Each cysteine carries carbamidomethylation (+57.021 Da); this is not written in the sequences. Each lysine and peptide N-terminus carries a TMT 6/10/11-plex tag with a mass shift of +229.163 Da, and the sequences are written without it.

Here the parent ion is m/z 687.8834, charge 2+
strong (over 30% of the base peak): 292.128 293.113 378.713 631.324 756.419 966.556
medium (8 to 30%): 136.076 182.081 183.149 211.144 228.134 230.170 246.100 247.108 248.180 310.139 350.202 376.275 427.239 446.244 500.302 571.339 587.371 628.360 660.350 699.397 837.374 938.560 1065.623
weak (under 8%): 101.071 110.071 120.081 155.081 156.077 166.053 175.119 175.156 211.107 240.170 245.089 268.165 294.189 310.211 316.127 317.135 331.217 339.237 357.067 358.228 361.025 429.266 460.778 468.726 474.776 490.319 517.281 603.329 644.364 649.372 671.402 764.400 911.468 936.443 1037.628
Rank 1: QAAAGAGPLVQY, probability 99%
Calculated mass: 1373.7506 Da
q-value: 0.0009
Peptide ends: one end was not made by the enzyme
Order not fixed by the main ion series: P8-L9
Identified fragments: 182.08 [y1] | 310.14 [y2] | 358.23 [b1] | 429.27 [b2] | 500.30 [b3] | 571.34 [b4] | 628.36 [b5] | 699.40 [b6] | 756.42 [b7] | 966.56 [b9] | 1065.62 [b10] | 292.13 [y2-H2O] | 293.11 [y2-NH3] | 671.40 [a6] | 938.56 [a9] | 1037.63 [a10] | 268.17 [int GPL] | 310.21 [int PLV] | 101.07 [Q immonium] | 136.08 [Y immonium] | 230.17 [intact tag]

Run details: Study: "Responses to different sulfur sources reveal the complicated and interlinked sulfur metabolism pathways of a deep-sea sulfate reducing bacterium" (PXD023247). The specimen is from Oceanidesulfovibrio marinus. The digestion used trypsin. The mass spectrometer used was Q Exactive Plus, with HCD as the fragmentation method.